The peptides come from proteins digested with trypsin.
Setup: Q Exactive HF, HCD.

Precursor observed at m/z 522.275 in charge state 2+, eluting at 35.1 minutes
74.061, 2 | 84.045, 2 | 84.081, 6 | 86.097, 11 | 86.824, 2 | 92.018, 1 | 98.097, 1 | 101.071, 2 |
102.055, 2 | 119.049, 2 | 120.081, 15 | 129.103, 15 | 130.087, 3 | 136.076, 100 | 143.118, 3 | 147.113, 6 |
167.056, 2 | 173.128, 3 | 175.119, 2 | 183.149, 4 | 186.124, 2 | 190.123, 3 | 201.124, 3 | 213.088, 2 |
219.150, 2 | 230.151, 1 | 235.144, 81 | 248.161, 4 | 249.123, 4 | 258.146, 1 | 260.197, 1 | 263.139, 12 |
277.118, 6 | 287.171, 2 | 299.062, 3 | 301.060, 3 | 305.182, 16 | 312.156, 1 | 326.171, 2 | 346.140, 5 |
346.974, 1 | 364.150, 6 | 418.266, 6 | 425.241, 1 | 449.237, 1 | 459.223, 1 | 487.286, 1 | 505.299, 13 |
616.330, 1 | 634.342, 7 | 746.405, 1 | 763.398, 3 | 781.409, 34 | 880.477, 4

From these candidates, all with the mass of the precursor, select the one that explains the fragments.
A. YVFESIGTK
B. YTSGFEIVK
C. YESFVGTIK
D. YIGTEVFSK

YVFESIGTK, labeled A. Looking at matched b and y ions, we get 9 for A, 2 for B, 4 for C and 2 for D.

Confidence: 0.99
Matched peaks:
  74.061 immonium T
  84.045 immonium E-H2O
  84.081 immonium K-NH3
  86.097 immonium L/I
  102.055 immonium E
  120.081 immonium F
  129.103 y1-H2O
  130.087 y1-NH3
  136.076 immonium Y
  147.113 y1
  201.124 y4-NH3++
  230.151 y2-H2O
  235.144 a2
  248.161 y2
  249.123 int FE-CO
  258.146 int SIG
  263.139 b2
  277.118 int FE
  287.171 y3-H2O
  305.182 y3
  346.140 int FES-H2O
  364.150 int FES
  418.266 y4
  487.286 y5-H2O
  505.299 y5
  616.330 y6-H2O
  634.342 y6
  763.398 y7-H2O
  781.409 y7
  880.477 y8